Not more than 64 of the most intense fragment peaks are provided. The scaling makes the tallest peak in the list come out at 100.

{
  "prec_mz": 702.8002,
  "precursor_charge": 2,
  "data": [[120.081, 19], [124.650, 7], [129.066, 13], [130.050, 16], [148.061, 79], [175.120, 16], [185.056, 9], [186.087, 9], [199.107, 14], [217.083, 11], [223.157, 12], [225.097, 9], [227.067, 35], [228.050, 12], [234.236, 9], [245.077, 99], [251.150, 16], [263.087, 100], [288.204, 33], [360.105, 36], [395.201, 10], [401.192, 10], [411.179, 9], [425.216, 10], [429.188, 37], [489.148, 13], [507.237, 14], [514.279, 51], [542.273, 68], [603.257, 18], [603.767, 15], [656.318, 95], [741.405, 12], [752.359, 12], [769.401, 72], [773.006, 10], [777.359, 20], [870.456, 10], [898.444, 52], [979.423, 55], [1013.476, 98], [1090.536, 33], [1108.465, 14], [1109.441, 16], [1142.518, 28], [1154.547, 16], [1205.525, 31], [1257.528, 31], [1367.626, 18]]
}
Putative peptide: FGSHINLEN(deam)EDE
How sure: near certain
Chemical formula: C59H85N15O25
Precursor mass error: +1.2 ppm
Share of listed intensity explained: 68%
Cleavages seen: 8 of 11
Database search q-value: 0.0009
Protein match: Prefoldin subunit 4 (LOC113495966, A0A7E5VQZ9)
Taxon: Trichoplusia ni
Assigned peaks:
263.087 y2
245.077 y2-H2O
1013.476 b9
656.318 b6
148.061 y1
769.401 b7
542.273 b5
898.444 b8
514.279 a5
429.188 b4
360.105 internal N(deam)ED
1257.528 b11
1142.518 b10
120.081 immonium F
130.050 y1-H2O
251.150 internal HI
507.237 b9++
489.148 y4-H2O
741.405 a7
223.157 internal HI-CO
401.192 a4
411.179 b4-H2O
225.097 internal SH

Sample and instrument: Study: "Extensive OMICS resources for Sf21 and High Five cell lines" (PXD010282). Species listed for the study: Spodoptera frugiperda and Trichoplusia ni. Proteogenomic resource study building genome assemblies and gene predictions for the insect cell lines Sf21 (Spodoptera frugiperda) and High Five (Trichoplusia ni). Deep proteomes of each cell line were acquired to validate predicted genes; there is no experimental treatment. Protease for the digest: trypsin. Processing: isotope clusters collapsed and converted to charge 1; other peaks left as measured.